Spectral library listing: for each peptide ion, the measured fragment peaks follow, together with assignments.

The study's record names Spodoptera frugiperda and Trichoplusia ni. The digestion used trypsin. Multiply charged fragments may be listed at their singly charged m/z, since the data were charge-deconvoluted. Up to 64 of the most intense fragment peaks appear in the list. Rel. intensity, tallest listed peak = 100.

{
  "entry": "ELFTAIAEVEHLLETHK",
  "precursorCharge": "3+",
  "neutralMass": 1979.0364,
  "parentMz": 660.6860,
  "mz": [110.072, 120.081, 129.066, 129.102, 130.087, 133.086, 136.076, 145.097, 147.113, 156.077, 157.134, 173.092, 175.119, 176.107, 185.129, 197.129, 199.180, 201.087, 215.139, 221.128, 225.124, 227.176, 231.113, 233.164, 239.115, 243.134, 249.123, 266.161, 284.172, 286.176, 288.067, 300.155, 302.150, 314.171, 320.161, 357.216, 372.191, 385.217, 455.229, 473.241, 496.248, 514.262, 526.267, 627.346, 679.343, 740.430, 792.425, 877.490, 921.478, 988.528, 1006.533, 1007.523, 1105.602, 1216.645, 1234.644, 1287.673, 1301.669, 1303.826, 1305.681, 1307.679, 1400.756, 1418.768, 1489.804, 1590.860],
  "intensity": [30.3, 100.0, 3.8, 10.2, 7.7, 8.7, 6.9, 7.6, 13.0, 3.7, 15.2, 13.4, 3.9, 8.0, 14.7, 19.8, 3.4, 12.3, 80.1, 13.0, 9.5, 3.6, 21.1, 3.5, 5.9, 26.5, 9.8, 6.4, 10.3, 7.0, 3.6, 3.9, 19.5, 5.8, 4.8, 3.8, 7.0, 14.6, 23.7, 8.5, 4.2, 7.9, 7.9, 13.6, 6.8, 13.3, 7.1, 25.6, 5.4, 4.4, 10.6, 8.6, 23.3, 7.9, 14.2, 4.9, 6.5, 6.8, 40.6, 3.6, 3.9, 16.8, 10.3, 6.8],
  "ann": ["imm(H)", "imm(F)", "", "y_1-H2O", "y_1-NH3", "", "", "TA-CO internal", "y_1", "", "AI-CO internal", "TA internal", "", "", "AI internal", "", "LL-CO internal", "AE internal", "a_2", "", "b_2-H2O", "LL internal", "", "", "TH internal", "b_2", "y_4-NH3^2+", "y_2-H2O", "y_2", "TAI internal", "", "AEV internal", "FTA-H2O internal", "IAE internal", "FTA internal", "TAIA internal", "b_3-H2O", "y_3", "", "b_4-H2O", "y_4-H2O", "y_4", "", "y_5", "", "y_6", "", "y_7", "", "y_8-H2O", "y_8", "", "y_9", "", "y_10", "y_11-H2O", "", "", "y_11", "", "y_12-H2O", "y_12", "y_13", "y_14"]
}
Confidence: confident, 99%